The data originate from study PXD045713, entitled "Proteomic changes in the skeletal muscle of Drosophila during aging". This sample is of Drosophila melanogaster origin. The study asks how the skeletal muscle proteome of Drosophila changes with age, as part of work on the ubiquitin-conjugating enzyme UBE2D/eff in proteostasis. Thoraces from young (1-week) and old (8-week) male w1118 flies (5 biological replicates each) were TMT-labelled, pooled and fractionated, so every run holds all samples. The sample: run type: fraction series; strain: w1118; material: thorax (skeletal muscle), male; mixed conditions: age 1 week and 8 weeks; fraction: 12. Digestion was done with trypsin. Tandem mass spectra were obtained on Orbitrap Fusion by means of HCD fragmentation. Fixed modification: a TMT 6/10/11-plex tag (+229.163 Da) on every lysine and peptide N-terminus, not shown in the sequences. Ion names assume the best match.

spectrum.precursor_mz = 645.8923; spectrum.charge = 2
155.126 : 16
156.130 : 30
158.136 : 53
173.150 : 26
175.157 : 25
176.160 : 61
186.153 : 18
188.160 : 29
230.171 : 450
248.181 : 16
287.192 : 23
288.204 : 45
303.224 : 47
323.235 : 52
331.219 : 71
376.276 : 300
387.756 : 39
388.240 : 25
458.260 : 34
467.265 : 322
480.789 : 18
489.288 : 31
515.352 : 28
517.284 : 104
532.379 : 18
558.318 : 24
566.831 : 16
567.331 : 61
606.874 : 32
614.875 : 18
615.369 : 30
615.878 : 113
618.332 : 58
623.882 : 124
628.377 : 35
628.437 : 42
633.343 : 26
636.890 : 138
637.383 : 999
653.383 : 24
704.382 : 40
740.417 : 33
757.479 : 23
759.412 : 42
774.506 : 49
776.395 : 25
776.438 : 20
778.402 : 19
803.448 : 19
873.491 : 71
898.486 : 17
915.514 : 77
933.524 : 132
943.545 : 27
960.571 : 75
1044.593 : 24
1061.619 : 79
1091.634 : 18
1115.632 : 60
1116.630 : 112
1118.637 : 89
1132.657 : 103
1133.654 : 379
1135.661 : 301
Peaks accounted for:
376.276 → y1
532.379 → y2
774.506 → y4
387.756 → y4++
960.571 → y6
480.789 → y6++
331.219 → b1
388.240 → b2
517.284 → b3
759.412 → b5
915.514 → b6
458.260 → b6++
515.352 → y2-NH3
628.437 → y3-NH3
757.479 → y4-NH3
943.545 → y6-NH3
898.486 → b6-NH3
303.224 → a1
489.288 → a3
636.890 → parent-H2O++
637.383 → parent-NH3++
230.171 → cleaved tag
Possible sequences:
1. TGEEIRK - fairly confident, 90%
Theoretical neutral mass: 1289.7709 Da
Cleavages seen: 5 of 6
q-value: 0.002
From protein: Odorant-binding protein 99c (Obp99c, A9QK28)
Residues: 24-30
Neutral mass: 1289.770 Da
Order not shown by the fragments: E4-I5